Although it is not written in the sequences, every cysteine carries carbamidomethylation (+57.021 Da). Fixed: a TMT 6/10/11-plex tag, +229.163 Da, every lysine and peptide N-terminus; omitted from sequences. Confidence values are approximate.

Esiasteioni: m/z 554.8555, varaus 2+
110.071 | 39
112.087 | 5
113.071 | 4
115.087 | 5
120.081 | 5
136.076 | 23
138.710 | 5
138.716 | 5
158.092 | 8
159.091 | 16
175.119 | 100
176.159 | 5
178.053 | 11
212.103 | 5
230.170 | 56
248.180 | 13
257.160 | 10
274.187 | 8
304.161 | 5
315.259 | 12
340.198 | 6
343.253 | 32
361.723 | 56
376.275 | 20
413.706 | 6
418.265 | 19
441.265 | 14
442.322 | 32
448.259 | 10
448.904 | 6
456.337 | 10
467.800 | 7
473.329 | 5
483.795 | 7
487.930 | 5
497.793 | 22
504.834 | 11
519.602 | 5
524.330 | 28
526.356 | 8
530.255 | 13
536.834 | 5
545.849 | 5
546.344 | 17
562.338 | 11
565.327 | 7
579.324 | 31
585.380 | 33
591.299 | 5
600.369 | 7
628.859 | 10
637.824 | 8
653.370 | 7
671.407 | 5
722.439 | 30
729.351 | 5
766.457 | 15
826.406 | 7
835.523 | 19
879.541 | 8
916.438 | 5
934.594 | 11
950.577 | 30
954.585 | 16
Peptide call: LLEHIVR
Confidence: 70%
Competing matches: LLEHLVR (30%)
Observed mass: 1107.696 Da
Peaks accounted for (top candidate): y1 175.119 | y2 274.187 | y4 524.330 | y5 653.370 | y6 766.457 | b1 343.253 | b2 456.337 | b3 585.380 | b4 722.439 | b4 2+ 361.723 | b5 835.523 | b5 2+ 418.265 | b6 934.594 | b6 2+ 467.800 | y1-NH3 158.092 | y2-NH3 257.160 | a1 315.259 | p-H2O 2+ 545.849 | p-NH3 2+ 546.344 | imm. H 110.071 | imm. R-NH3 112.087 | intact tag 230.170

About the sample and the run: The material is from Oceanidesulfovibrio marinus. Recorded for this sample: run type: fraction series; strain: CS1; material: cells. Digestion was done with trypsin. Run on Q Exactive Plus, fragmented with HCD.